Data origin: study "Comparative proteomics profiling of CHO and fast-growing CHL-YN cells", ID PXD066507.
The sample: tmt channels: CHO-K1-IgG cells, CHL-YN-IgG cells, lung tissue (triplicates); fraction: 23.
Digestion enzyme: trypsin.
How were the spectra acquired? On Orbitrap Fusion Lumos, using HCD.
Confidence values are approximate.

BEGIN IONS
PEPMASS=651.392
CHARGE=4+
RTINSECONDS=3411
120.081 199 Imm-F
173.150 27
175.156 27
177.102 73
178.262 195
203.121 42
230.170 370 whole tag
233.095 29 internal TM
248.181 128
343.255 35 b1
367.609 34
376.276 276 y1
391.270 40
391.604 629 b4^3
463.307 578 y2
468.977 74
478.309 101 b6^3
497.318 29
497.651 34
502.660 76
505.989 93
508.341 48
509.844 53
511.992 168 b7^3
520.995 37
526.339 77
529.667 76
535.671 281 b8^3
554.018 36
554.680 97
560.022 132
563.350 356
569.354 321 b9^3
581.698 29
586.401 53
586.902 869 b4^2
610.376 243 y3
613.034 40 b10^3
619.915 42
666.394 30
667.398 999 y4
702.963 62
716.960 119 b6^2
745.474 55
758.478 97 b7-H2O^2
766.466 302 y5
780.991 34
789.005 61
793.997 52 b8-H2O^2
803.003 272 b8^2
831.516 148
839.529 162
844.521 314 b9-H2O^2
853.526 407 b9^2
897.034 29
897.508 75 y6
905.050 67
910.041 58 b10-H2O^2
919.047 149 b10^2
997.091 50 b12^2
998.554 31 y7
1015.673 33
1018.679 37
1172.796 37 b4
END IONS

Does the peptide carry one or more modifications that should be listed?
Yes. To report: a TMT 6/10/11-plex tag on the N-terminus, a TMT 6/10/11-plex tag on K2, a TMT 6/10/11-plex tag on K3 and a TMT 6/10/11-plex tag on K15.

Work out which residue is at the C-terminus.
Lysine (K).

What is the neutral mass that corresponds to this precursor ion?
Using (m/z − 1.00728) × 4, the mass is 2601.539 Da.

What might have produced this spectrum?
(+229.16)-IK(+229.16)K(+229.16)DPYTATMVGFSK(+229.16)
ID confidence: secure